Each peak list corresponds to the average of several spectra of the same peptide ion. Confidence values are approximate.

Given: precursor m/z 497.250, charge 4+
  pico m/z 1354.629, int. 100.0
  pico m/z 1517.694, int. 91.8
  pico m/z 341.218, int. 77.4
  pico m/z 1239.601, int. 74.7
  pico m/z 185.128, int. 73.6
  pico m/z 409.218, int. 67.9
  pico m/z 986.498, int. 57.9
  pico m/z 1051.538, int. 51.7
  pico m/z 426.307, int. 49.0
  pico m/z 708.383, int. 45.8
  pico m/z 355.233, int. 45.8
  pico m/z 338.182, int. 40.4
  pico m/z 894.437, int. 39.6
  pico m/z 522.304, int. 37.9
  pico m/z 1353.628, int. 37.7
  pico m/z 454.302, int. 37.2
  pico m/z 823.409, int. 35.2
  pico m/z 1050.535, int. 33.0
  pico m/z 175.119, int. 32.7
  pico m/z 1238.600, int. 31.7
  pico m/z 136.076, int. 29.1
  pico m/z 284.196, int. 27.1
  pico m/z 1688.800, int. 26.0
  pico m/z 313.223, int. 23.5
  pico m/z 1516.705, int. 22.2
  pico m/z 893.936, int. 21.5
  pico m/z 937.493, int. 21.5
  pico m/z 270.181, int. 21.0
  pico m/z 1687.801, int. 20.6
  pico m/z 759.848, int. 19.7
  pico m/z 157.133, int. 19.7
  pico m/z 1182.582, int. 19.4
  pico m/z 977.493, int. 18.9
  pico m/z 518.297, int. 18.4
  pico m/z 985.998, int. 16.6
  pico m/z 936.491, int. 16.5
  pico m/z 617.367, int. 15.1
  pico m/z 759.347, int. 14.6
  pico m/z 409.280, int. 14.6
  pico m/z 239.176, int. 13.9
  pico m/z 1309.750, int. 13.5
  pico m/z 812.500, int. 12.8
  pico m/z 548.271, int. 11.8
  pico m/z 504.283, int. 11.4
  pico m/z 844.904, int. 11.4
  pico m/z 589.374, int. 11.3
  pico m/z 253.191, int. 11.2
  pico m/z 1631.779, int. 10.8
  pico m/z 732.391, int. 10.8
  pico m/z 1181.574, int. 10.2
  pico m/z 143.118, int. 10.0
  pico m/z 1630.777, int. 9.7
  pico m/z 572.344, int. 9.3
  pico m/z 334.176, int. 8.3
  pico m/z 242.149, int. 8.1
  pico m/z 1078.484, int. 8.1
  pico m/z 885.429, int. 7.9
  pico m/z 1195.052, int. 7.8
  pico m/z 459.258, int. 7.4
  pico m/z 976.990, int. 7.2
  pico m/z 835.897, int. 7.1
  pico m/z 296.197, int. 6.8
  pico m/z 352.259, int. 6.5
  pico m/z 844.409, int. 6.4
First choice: LAVGLYDGM(+15.99)NLDWLAYR
Estimated confidence: very high, 99%
Mods: oxidation on M9
Elemental formula: C91H136N22O26S
Theoretical neutral mass: 1984.9717 Da
Bond coverage: 14 of 16
From protein: Tryptophanase (tnaA, P0A853)
Taxon: Escherichia coli
Annotation: 341.218 -> b(4); 185.128 -> b(2); 409.218 -> y(3); 986.498 -> b(10)-64; 426.307 -> a(5); 708.383 -> y(5); 338.182 -> y(2); 522.304 -> y(4); 454.302 -> b(5); 823.409 -> y(6); 1050.535 -> y(8); 175.119 -> y(1); 136.076 -> imm Y; 284.196 -> b(3); 313.223 -> a(4); 270.181 -> VGL internal; 157.133 -> a(2); 936.491 -> y(7); 617.367 -> b(6); 589.374 -> a(6); 1631.779 -> b(15)-17; 732.391 -> b(7); 334.176 -> GLY internal

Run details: Sample source (organism): Escherichia coli. For these spectra the fragmentation method was HCD.